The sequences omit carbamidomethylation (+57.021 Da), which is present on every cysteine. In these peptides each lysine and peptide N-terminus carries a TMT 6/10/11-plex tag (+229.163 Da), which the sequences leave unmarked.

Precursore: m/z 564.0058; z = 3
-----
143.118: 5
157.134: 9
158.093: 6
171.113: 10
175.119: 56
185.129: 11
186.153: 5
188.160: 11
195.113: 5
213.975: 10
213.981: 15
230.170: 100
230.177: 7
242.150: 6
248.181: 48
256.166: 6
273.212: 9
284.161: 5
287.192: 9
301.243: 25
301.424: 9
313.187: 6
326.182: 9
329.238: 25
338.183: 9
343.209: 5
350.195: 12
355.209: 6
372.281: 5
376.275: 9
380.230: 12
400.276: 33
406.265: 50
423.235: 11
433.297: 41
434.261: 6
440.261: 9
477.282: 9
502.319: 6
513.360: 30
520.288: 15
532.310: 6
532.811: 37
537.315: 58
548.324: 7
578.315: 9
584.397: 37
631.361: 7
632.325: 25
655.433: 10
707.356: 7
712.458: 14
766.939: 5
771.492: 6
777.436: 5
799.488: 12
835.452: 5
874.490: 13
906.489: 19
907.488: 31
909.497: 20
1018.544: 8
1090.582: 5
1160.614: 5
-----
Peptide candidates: {"VALAAGSPTRPPPAR": "99%"}
Formula: C72[13C]4H129N22[15N]O20
Error: +4.0 ppm
Share of listed intensity explained: 50%
Bonds covered: 11 of 14
Protein match: Apical junction component 1 homolog (Ajm1, A2AJA9)
Position in protein: 848-862
Neutral mass: 1688.996 Da
Order taken from the database: P8-R10, P13-A14
Matched peaks:
-----
143.118: 5 = unassigned
157.134: 9 = unassigned
158.093: 6 = y(1)-NH3
171.113: 10 = unassigned
175.119: 56 = y(1)
185.129: 11 = unassigned
186.153: 5 = unassigned
188.160: 11 = unassigned
195.113: 5 = unassigned
213.975: 10 = unassigned
213.981: 15 = unassigned
230.170: 100 = tag ion
230.177: 7 = unassigned
242.150: 6 = unassigned
248.181: 48 = unassigned
256.166: 6 = internal ALA
273.212: 9 = unassigned
284.161: 5 = unassigned
287.192: 9 = unassigned
301.243: 25 = a(1)
301.424: 9 = unassigned
313.187: 6 = internal LAAG
326.182: 9 = y(3)-NH3
329.238: 25 = b(1)
338.183: 9 = unassigned
343.209: 5 = y(3)
350.195: 12 = unassigned
355.209: 6 = internal PTR
372.281: 5 = a(2)
376.275: 9 = unassigned
380.230: 12 = unassigned
400.276: 33 = b(2)
406.265: 50 = unassigned
423.235: 11 = y(4)-NH3
433.297: 41 = unassigned
434.261: 6 = unassigned
440.261: 9 = y(4)
477.282: 9 = unassigned
502.319: 6 = unassigned
513.360: 30 = b(3)
520.288: 15 = y(5)-NH3
532.310: 6 = unassigned
532.811: 37 = unassigned
537.315: 58 = y(5)
548.324: 7 = unassigned
578.315: 9 = unassigned
584.397: 37 = b(4)
631.361: 7 = unassigned
632.325: 25 = unassigned
655.433: 10 = b(5)
707.356: 7 = unassigned
712.458: 14 = b(6)
766.939: 5 = unassigned
771.492: 6 = a(7)
777.436: 5 = y(7)-NH3
799.488: 12 = b(7)
835.452: 5 = unassigned
874.490: 13 = y(8)-NH3
906.489: 19 = unassigned
907.488: 31 = unassigned
909.497: 20 = unassigned
1018.544: 8 = y(10)-NH3
1090.582: 5 = unassigned
1160.614: 5 = y(12)-NH3
-----

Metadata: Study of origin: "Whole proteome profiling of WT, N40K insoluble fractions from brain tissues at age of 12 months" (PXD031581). Taxonomy: Mus musculus. Experimental condition: run type: fraction series; material: hippocampus; time: 12 months of age; extract: RIPA-insoluble fraction (8 M urea, 2% SDS); tmt mix: wild type and N40K transgenic; fraction: 15. Peptides were produced with trypsin as the protease. Tandem mass spectra were obtained on Q Exactive HF by means of HCD fragmentation.